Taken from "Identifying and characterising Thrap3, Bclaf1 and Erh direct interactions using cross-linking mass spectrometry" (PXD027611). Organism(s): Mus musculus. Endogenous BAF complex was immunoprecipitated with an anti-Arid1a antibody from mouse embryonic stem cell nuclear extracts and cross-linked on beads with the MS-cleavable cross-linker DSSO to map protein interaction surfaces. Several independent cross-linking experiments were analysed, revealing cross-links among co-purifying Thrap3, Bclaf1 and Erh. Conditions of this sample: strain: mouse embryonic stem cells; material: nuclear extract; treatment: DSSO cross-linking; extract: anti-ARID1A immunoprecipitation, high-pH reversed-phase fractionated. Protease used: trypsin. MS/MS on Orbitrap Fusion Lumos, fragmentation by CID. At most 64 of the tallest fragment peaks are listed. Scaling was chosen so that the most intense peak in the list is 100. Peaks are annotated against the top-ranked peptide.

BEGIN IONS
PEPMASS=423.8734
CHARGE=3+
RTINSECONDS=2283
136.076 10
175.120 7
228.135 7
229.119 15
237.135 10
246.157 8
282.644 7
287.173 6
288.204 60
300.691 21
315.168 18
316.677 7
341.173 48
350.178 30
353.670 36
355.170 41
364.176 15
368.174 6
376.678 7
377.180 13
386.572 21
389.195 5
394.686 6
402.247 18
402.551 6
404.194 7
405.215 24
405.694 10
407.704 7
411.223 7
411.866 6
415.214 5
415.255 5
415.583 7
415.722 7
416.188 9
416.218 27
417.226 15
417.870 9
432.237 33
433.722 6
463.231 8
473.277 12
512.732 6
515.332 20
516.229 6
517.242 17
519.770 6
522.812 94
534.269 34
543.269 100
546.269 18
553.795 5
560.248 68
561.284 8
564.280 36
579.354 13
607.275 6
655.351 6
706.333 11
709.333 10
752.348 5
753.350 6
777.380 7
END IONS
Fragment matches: 136.076 immonium Y | 175.120 y1 | 237.135 b2 | 246.157 y2 | 282.644 b5++ | 353.670 y5++ | 355.170 b6-H2O++ | 364.176 b6++ | 404.194 y6++ | 415.214 y3-NH3 | 417.870 precursor-H2O+++ | 432.237 y3 | 463.231 b4 | 512.732 b8++ | 517.242 y8++ | 543.269 y4 | 546.269 b5-H2O | 564.280 b5 | 706.333 y5 | 709.333 b6-H2O
Interpretation: VHPETYE(-18.01)WAR
Posterior probability: 90%
Also possible: none found
Formula: C59H80N16O16; Bond coverage: 7 of 9; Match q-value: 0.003; Taxon: Mus musculus; Measured neutral mass: 1268.598 Da; Order not fixed by the main ion series: V1-H2, P3-E4